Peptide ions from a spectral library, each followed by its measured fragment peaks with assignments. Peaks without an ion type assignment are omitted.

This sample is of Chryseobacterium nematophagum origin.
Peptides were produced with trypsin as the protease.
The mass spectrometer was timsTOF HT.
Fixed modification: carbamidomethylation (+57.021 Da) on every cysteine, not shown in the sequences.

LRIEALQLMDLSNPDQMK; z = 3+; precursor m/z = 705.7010
406.21;13 (y3),
469.30;28 (b8^2),
583.35;26 (b5),
618.29;64 (y5),
692.40;13 (b12^2),
696.44;56 (b6),
699.70;18 (precursor-H2O^3),
701.33;12 (y12-H2O^2),
732.34;9 (y6),
819.37;84 (y7),
824.49;100 (b7),
932.45;29 (y8),
937.58;43 (b8),
1047.48;26 (y9),
1183.65;19 (b10)
Estimated probability: 99%

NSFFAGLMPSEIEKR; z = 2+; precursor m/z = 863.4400
303.21;1 (y2),
331.14;2 (b3-H2O),
349.15;8 (b3),
432.26;2 (y3),
468.22;2 (a4),
479.19;1 (b4-NH3),
496.22;6 (b4),
545.34;1 (y4),
549.25;3 (b5-H2O),
567.26;4 (b5),
606.27;2 (b6-H2O),
607.25;4 (b6-NH3),
624.28;3 (b6),
709.37;5 (a7),
719.35;2 (b7-H2O),
720.33;4 (b7-NH3),
737.37;8 (b7),
761.41;2 (y6),
806.42;3 (y14^2),
840.41;2 (a8),
840.45;2 (y7-H2O),
850.39;1 (b8-H2O),
851.37;2 (b8-NH3),
858.47;50 (y7),
868.41;5 (b8),
989.51;22 (y8),
1102.59;6 (y9),
1159.62;24 (y10),
1230.65;17 (y11),
1377.72;12 (y12),
1524.79;7 (y13),
1725.87;100 (precursor)
Estimated probability: 99%